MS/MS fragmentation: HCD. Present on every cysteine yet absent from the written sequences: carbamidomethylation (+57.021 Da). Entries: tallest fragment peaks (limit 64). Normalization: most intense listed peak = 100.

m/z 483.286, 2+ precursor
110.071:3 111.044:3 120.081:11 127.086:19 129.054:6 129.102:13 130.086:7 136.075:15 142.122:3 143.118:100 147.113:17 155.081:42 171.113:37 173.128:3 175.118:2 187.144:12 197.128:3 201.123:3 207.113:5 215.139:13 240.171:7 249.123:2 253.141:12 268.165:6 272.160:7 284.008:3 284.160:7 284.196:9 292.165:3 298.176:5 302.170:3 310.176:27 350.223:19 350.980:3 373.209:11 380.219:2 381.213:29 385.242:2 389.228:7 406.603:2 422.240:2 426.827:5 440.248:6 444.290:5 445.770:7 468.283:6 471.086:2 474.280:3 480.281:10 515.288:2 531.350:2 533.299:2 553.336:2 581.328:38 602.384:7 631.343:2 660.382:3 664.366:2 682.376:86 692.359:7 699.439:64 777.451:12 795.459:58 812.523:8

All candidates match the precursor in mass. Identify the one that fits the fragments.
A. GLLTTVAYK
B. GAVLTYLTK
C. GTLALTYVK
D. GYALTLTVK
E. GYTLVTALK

GLLTTVAYK, listed as A.

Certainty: 99%
Marked peaks:
  147.113 y1
  310.176 y2
  381.213 y3
  480.281 y4
  581.328 y5
  682.376 y6
  795.459 y7
  171.113 b2
  284.196 b3
  385.242 b4
  129.102 y1-H2O
  130.086 y1-NH3
  292.165 y2-H2O
  664.366 y6-H2O
  777.451 y7-H2O
  389.228 y7-H2O++
  445.770 y8-H2O++
  468.283 b5-H2O
  143.118 a2
  474.280 p-H2O++
  173.128 int TV-CO
  187.144 int LT-CO
  197.128 int LT-H2O
  201.123 int TV
  215.139 int LT
  272.160 int TVA
  284.160 int TTV-H2O
  302.170 int TTV
  373.209 int TTVA
  136.075 imm Y